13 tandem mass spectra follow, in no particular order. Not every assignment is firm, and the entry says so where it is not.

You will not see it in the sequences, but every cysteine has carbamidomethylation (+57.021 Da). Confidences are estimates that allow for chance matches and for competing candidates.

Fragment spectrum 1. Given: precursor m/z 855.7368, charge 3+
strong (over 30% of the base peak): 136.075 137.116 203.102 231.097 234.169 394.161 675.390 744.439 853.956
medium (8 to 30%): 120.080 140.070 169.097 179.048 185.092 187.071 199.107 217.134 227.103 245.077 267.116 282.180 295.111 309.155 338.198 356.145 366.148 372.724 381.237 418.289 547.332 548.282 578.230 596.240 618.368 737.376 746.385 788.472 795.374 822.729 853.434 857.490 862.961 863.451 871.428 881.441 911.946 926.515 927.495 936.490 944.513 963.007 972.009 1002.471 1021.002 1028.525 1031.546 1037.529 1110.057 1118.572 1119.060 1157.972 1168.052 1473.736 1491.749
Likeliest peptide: TEYMAFPK(+8)PFESSSS(ph)IGAEK(+8)PR(+10) - more likely than not; alternatively TEYMAFPK(+8)PFESSS(ph)SIGAEK(+8)PR(+10) - less likely
The site of the modification is ambiguous.
Organism: Homo sapiens
Neutral mass: 2564.189 Da
Matched peaks (first sequence):
120.080: F immonium
136.075: Y immonium
203.102: a2
231.097: b2
234.169: int. PK(+8)
267.116: int. YM-CO
282.180: y2
295.111: int. YM
338.198: y6(2+)
366.148: int. YMA
381.237: int. FPK(+8)
394.161: b3
418.289: y3
547.332: y4
578.230: b5-H2O
596.240: b5
618.368: y5
675.390: y6
746.385: y14-H3PO4(2+)
788.472: y7
795.374: y14(2+)
857.490: y8-H3PO4
862.961: y16-H3PO4(2+)
863.451: y16-H3PO4(2+) isotope
911.946: y16(2+)
936.490: y17-H3PO4(2+)
972.009: y18-H3PO4(2+)
1021.002: y18(2+)
1037.529: y19-H3PO4(2+)
1119.060: y20-H3PO4(2+)
1168.052: y20(2+)
1491.749: y14-H3PO4

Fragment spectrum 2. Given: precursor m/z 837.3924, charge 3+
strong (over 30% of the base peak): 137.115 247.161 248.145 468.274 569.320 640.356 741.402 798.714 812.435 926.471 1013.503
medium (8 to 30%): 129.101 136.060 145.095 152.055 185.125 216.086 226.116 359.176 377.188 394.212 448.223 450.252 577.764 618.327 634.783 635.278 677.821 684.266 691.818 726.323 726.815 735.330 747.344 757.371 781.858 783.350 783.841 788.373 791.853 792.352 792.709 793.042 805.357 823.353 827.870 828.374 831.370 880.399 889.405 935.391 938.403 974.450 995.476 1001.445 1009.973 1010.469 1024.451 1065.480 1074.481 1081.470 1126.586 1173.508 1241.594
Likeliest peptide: QK(+8)EAGLSQS(ph)HDDLSNATATPSVR(+10) - more likely than not; alternatively QK(+8)EAGLS(ph)QSHDDLSNATATPSVR(+10) - less likely
The site of the modification is ambiguous.
Organism: Homo sapiens
Neutral mass: 2509.155 Da
Matched peaks (first sequence):
185.125: y1
247.161: b2-H2O
248.145: b2-NH3
377.188: b3-NH3
394.212: b3
448.223: b4-NH3
450.252: y4-H2O
468.274: y4
569.320: y5
577.764: b10(2+)
618.327: b6-NH3
635.278: b11(2+)
640.356: y6
684.266: b12-NH3(2+)
741.402: y7
747.344: y14(2+)
781.858: y15-H3PO4(2+)
783.841: b14-H2O(2+)
812.435: y8
831.370: precursor-H2O(3+)
889.405: y17-H3PO4(2+)
926.471: y9
938.403: y17(2+)
974.450: y19-H3PO4(2+)
995.476: y10-H2O
1009.973: y20-H3PO4(2+)
1010.469: y20-H3PO4(2+) isotope
1013.503: y10
1074.481: y21-H3PO4(2+)
1126.586: y11
1241.594: y12

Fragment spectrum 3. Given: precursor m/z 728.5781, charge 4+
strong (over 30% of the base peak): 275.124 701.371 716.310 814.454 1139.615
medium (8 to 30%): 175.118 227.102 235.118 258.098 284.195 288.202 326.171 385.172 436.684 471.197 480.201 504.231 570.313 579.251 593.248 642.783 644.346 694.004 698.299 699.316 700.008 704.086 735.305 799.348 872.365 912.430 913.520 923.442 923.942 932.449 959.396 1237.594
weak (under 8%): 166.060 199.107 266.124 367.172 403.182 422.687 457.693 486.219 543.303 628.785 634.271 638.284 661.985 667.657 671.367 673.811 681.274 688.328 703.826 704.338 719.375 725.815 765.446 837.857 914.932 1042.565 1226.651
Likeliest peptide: HHQTPDPHQEENHSPEVIGTWS(ph)LR - highly likely; alternatively HHQTPDPHQEENHSPEVIGT(ph)WSLR - less likely
The site of the modification is ambiguous.
Modifications: phosphorylation on S22
Organism: Homo sapiens
Neutral mass: 2910.283 Da
Matched peaks (first sequence):
175.118: y1
199.107: int. TP
227.102: int. PE
235.118: int. PH
266.124: int. HQ
275.124: b2
288.202: y2
326.171: int. PEV
367.172: int. HQT
385.172: b3-H2O
403.182: b3
486.219: b4-H2O
504.231: b4
543.303: y4-H3PO4
570.313: y10-H3PO4(2+)
634.271: b16(3+)
644.346: y5-H3PO4
698.299: b6-H2O
701.371: y6-H3PO4
704.086: precursor-H3PO4(4+)
704.338: precursor-H3PO4(4+) isotope
716.310: b6
735.305: int. PHQEEN
799.348: y6
814.454: y7-H3PO4
837.857: b14(2+)
912.430: y7
913.520: y8-H3PO4
1042.565: y9-H3PO4
1139.615: y10-H3PO4
1226.651: y11-H3PO4
1237.594: y10

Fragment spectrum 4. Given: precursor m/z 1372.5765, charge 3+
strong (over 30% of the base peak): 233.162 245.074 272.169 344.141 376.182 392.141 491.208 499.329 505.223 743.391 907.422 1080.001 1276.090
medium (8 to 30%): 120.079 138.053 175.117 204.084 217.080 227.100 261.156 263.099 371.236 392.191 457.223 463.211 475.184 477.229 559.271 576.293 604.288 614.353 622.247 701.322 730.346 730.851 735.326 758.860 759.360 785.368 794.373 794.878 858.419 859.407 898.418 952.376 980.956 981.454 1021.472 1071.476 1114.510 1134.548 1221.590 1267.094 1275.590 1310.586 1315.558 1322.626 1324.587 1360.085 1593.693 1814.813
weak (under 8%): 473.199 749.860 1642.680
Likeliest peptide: IFDEVMGCFSDS(ph)PPQS(ph)PTFPEAGHTSLYDEDKVPR - more likely than not; alternatively IFDEVMGCFS(ph)DSPPQS(ph)PTFPEAGHTSLYDEDKVPR - less likely
The site of the modification is ambiguous.
Organism: Homo sapiens
Neutral mass: 4114.708 Da
Matched peaks (first sequence):
120.079: F immonium
175.117: y1
217.080: int. DE-CO
227.100: int. PE
233.162: a2
245.074: int. DE
261.156: b2
263.099: int. FD
272.169: y2
344.141: int. DEV
371.236: y3
376.182: b3
392.141: int. FDE
475.184: int. DEVM
477.229: a4
491.208: int. FDEV
499.329: y4
505.223: b4
559.271: y9-NH3(2+)
576.293: a5
604.288: b5
614.353: y5
730.346: y12(2+)
730.851: y12(2+) isotope
735.326: b6
743.391: y6
749.860: y13-H2O(2+)
758.860: y13(2+)
759.360: y13(2+) isotope
785.368: y14-H2O(2+)
794.373: y14(2+)
794.878: y14(2+) isotope
858.419: y7
898.418: y16-H2O(2+)
907.422: y16(2+)
952.376: b8
980.956: y17(2+)
981.454: y17(2+) isotope
1021.472: y8
1071.476: y19-NH3(2+)
1080.001: y19(2+)
1114.510: y20-H3PO4(2+)
1134.548: y9
1221.590: y10
1275.590: y23-H3PO4(2+)
1276.090: y23-H3PO4(2+) isotope
1315.558: y23-H2O(2+)
1322.626: y11
1324.587: y23(2+)

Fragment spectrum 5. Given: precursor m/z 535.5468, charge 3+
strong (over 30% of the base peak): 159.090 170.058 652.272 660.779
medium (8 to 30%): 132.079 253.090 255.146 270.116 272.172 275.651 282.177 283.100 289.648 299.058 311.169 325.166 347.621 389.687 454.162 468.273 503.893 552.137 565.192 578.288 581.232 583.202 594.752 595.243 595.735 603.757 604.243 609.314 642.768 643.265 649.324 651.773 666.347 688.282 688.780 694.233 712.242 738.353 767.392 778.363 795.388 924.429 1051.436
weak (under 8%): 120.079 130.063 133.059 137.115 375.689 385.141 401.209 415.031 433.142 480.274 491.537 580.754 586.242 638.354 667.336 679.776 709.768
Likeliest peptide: WLR(+10)EAEEES(ph)DHN - almost certain
Modifications: a heavy SILAC label on R3 and phosphorylation on S9
Organism: Homo sapiens
Neutral mass: 1603.619 Da
Matched peaks:
133.059: y1
159.090: W immonium
253.090: y2-NH3
270.116: y2
272.172: a2
289.648: b4-NH3(2+)
325.166: b5-NH3(2+)
385.141: y3
389.687: b6-NH3(2+)
454.162: y4-H3PO4
480.274: int. LR(+10)EA
552.137: y4
578.288: b4-NH3
583.202: y5-H3PO4
604.243: y10-H3PO4(2+)
638.354: a5
649.324: b5-NH3
660.779: y11-H3PO4(2+)
666.347: b5
709.768: y11(2+)
712.242: y6-H3PO4
767.392: a6
778.363: b6-NH3
795.388: b6
924.429: b7

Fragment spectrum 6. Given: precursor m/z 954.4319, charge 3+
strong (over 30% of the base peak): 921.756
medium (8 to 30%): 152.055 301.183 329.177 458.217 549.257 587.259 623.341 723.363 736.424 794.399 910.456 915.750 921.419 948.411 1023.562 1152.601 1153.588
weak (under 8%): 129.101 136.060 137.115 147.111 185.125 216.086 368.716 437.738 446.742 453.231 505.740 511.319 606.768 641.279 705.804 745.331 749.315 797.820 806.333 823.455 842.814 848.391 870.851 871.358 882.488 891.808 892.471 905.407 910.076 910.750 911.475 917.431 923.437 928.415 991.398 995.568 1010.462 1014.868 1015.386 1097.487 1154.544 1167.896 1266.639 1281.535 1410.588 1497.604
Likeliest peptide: R(+10)ASQGLLSSIENSES(ph)DSSEAK(+8)EEGSR(+10) - highly likely
Modifications: a heavy SILAC label on R1, phosphorylation on S15, a heavy SILAC label on K21 and a heavy SILAC label on R26
Organism: Homo sapiens
Neutral mass: 2860.274 Da
Matched peaks:
185.125: y1
329.177: y3
368.716: b7(2+)
446.742: b9-H2O(2+)
453.231: b4
458.217: y4
505.740: y9(2+)
549.257: y10(2+)
587.259: y5
606.768: y11(2+)
623.341: b6
641.279: y12-H3PO4(2+)
705.804: y13-H3PO4(2+)
723.363: y6
736.424: b7
749.315: y14-H3PO4(2+)
794.399: y7
806.333: y15-H3PO4(2+)
823.455: b8
870.851: y16-H3PO4(2+)
871.358: y16-H3PO4(2+) isotope
892.471: b9-H2O
921.756: precursor-H3PO4(3+)
923.437: y8
948.411: precursor-H2O(3+)
995.568: a10
1010.462: y9
1023.562: b10
1097.487: y10
1152.601: b11
1153.588: b11 isotope
1266.639: b12
1281.535: y12-H3PO4
1410.588: y13-H3PO4
1497.604: y14-H3PO4

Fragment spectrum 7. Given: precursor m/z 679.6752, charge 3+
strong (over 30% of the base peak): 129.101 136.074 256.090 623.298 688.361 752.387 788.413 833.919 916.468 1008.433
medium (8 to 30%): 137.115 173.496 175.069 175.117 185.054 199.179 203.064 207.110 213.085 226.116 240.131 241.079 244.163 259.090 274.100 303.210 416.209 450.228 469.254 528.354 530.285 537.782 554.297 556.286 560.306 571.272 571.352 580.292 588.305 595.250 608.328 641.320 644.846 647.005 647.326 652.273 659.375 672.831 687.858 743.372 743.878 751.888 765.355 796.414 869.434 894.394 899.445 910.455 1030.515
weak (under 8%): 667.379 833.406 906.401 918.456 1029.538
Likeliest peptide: RS(ph)SAIGIENIQEVQEKR - about even; alternatively RSS(ph)AIGIENIQEVQEKR - about even
The site of the modification is ambiguous.
Organism: Homo sapiens
Neutral mass: 2036.004 Da
Matched peaks (first sequence):
175.117: y1
303.210: y2
450.228: y7-NH3(2+)
554.297: b6-H3PO4
560.306: y4
595.250: b5
647.005: precursor-H3PO4(3+)
652.273: b6
659.375: y5
667.379: b7-H3PO4
765.355: b7
788.413: y6
796.414: b8-H3PO4
894.394: b8
899.445: y7-NH3
910.455: b9-H3PO4
916.468: y7
1008.433: b9

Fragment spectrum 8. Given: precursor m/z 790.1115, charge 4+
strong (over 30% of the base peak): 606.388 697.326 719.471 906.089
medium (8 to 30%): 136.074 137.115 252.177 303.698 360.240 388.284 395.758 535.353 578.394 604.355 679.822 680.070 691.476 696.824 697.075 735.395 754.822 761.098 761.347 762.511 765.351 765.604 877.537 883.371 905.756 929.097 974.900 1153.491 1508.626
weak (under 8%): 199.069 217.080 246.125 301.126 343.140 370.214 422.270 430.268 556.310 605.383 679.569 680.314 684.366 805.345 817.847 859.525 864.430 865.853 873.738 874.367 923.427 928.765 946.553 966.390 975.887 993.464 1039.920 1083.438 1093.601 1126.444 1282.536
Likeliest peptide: R(+10)LAALALASSENSS(ph)STPEECEEMSEK(+8)PK(+8) - about even; alternatively R(+10)LAALALASSENSSS(ph)TPEECEEMSEK(+8)PK(+8) - less likely; alternatively R(+10)LAALALASSENS(ph)SSTPEECEEMSEK(+8)PK(+8) - less likely; alternatively R(+10)LAALALASSENSSST(ph)PEECEEMSEK(+8)PK(+8) - less likely
The site of the modification is ambiguous.
Organism: Homo sapiens
Neutral mass: 3156.417 Da
Matched peaks (first sequence):
137.115: y1-H2O
199.069: int. SE-H2O
217.080: int. SE
252.177: y2
303.698: b6(2+)
360.240: b7(2+)
388.284: y3
395.758: b8(2+)
422.270: b4
430.268: b9-H2O(2+)
535.353: b5
578.394: a6
604.355: y5
606.388: b6
691.476: a7
719.471: b7
735.395: y6
754.822: y12(2+)
765.604: precursor-H3PO4(4+)
805.345: y13(2+)
859.525: b9-H2O
864.430: y7
877.537: b9
883.371: y15-H3PO4(2+)
946.553: b10-H2O
975.887: y16(2+)
993.464: y8
1093.601: b11
1153.491: y9
1282.536: y10
1508.626: y12

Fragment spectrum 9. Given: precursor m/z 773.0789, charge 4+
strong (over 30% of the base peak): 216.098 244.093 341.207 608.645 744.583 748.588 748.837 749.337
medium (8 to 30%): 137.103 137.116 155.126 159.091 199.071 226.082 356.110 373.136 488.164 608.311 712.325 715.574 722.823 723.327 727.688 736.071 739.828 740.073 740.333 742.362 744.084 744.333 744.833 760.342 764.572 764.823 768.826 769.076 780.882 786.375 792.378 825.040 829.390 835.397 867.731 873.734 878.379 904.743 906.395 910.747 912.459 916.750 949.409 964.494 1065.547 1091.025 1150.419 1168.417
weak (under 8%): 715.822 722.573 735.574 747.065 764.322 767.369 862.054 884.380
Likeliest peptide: not identified
Neutral mass: 3088.286 Da

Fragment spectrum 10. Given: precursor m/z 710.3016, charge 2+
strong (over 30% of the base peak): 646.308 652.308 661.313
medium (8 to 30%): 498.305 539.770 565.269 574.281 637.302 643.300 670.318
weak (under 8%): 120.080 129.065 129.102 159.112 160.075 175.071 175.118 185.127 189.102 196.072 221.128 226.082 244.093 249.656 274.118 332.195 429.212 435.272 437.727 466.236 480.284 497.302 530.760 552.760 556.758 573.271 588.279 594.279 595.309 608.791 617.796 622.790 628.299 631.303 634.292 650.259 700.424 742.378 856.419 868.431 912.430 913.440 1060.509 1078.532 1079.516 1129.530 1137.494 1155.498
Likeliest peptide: SSS(ph)FGNFDR(+10)FR(+10) - almost certain
Modifications: phosphorylation on S3, a heavy SILAC label on R9 and a heavy SILAC label on R11
Organism: Homo sapiens
Neutral mass: 1418.589 Da
Matched peaks:
120.080: F immonium
175.071: b2
185.127: y1
244.093: b3-H3PO4
332.195: y2
429.212: y6-NH3(2+)
437.727: y6(2+)
466.236: y7(2+)
498.305: y3
530.760: y8-H2O(2+)
539.770: y8(2+)
574.281: y9-H3PO4(2+)
617.796: y10-H3PO4(2+)
661.313: precursor-H3PO4(2+)
1078.532: y8
1137.494: b10-H3PO4

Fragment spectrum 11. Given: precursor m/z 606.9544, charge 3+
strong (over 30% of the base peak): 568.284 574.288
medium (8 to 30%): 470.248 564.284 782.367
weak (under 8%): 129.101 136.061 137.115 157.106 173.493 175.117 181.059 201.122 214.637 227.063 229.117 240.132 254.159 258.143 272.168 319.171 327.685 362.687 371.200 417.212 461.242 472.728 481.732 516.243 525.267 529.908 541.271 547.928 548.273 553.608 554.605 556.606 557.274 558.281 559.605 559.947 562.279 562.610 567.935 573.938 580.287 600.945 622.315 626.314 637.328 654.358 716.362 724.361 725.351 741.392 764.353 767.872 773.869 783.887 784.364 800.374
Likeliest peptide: RPAEATSS(ph)PTSPERPR - more likely than not; alternatively RPAEATS(ph)SPTSPERPR - less likely
The site of the modification is ambiguous.
Organism: Homo sapiens
Neutral mass: 1817.841 Da
Matched peaks (first sequence):
157.106: y1-H2O
175.117: y1
214.637: y3(2+)
254.159: b2
272.168: y2
319.171: y5-NH3(2+)
327.685: y5(2+)
362.687: y6-NH3(2+)
371.200: y6(2+)
461.242: y8-H2O(2+)
470.248: y8(2+)
525.267: b5
548.273: y10-H3PO4(2+)
574.288: precursor-H3PO4(3+)
600.945: precursor-H2O(3+)
626.314: b6
637.328: y5-NH3
654.358: y5
724.361: y6-NH3
725.351: b14-H3PO4(2+)
741.392: y6
773.869: b15-H3PO4(2+)
782.367: b8-H3PO4

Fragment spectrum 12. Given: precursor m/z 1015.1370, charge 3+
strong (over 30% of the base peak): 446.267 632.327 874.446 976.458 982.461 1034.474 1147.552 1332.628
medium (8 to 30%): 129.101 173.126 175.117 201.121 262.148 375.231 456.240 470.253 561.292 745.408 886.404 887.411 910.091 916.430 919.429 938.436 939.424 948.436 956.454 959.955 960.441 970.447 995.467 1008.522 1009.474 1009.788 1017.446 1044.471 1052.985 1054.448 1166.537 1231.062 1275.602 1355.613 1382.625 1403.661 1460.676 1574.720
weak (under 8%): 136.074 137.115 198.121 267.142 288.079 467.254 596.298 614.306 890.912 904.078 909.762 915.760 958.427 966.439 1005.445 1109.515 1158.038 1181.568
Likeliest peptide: LSS(ph)SKENLDASKENGAGQICELADALSR - about even; alternatively LSSS(ph)KENLDASKENGAGQICELADALSR - less likely; alternatively LS(ph)SSKENLDASKENGAGQICELADALSR - less likely
The site of the modification is ambiguous.
Organism: Homo sapiens
Neutral mass: 3042.389 Da
Matched peaks (first sequence):
173.126: a2
175.117: y1
201.121: b2
262.148: y2
375.231: y3
446.267: y4
561.292: y5
614.306: b6-H3PO4
632.327: y6
745.408: y7
874.446: y8
916.430: y17(2+)
939.424: b8
956.454: b9-H3PO4
959.955: y18(2+)
960.441: y18(2+) isotope
982.461: precursor-H3PO4(3+)
995.467: y19(2+)
1005.445: b19(2+)
1009.474: precursor-NH3(3+)
1017.446: y9-NH3
1034.474: y9
1044.471: y20-NH3(2+)
1052.985: y20(2+)
1054.448: b9
1109.515: y21(2+)
1147.552: y10
1158.038: y22-NH3(2+)
1166.537: y22(2+)
1231.062: y23(2+)
1275.602: y11
1332.628: y12
1382.625: b26-H2O(2+)
1403.661: y13
1460.676: y14
1574.720: y15

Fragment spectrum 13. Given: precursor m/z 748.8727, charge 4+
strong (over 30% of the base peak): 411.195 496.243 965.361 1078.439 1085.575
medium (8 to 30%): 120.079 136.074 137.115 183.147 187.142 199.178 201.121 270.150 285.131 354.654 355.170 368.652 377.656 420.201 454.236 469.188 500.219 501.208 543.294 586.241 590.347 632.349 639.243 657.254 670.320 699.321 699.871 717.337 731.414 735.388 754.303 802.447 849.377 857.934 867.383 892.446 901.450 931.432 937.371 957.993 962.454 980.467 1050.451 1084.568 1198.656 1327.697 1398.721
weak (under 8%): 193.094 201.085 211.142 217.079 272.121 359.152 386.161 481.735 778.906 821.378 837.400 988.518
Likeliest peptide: FHDTSS(ph)PLLISGTSAAELPWAVK(+8)PEDK(+8) - more likely than not; alternatively FHDTS(ph)SPLLISGTSAAELPWAVK(+8)PEDK(+8) - less likely
The site of the modification is ambiguous.
Organism: Homo sapiens
Neutral mass: 2991.462 Da
Matched peaks (first sequence):
120.079: F immonium
137.115: y1-H2O
183.147: int. PL-CO
201.085: int. AE
201.121: int. IS
211.142: int. PL
217.079: int. DT
270.150: y2
272.121: int. AAE
285.131: b2
355.170: int. PWA
359.152: int. SAAE
377.656: b7-H3PO4(2+)
454.236: int. PWAV
496.243: y4
501.208: b4
543.294: y9(2+)
590.347: int. PWAVK(+8)
632.349: y5
657.254: b6-H3PO4
699.871: y12(2+)
731.414: y6
735.388: y13(2+)
754.303: b7-H3PO4
778.906: y14(2+)
802.447: y7
857.934: y16(2+)
867.383: b8-H3PO4
892.446: y17-H2O(2+)
901.450: y17(2+)
937.371: a8
957.993: y18(2+)
965.361: b8
980.467: b9-H3PO4
988.518: y8
1050.451: a9
1078.439: b9
1085.575: y9
1198.656: y10
1327.697: y11
1398.721: y12

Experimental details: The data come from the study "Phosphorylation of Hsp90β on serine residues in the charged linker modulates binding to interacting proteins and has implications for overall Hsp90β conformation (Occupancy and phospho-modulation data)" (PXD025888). Sample: Homo sapiens. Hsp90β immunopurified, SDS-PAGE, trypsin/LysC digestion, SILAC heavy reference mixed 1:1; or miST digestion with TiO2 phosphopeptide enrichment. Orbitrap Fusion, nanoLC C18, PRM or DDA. Run on Orbitrap Fusion.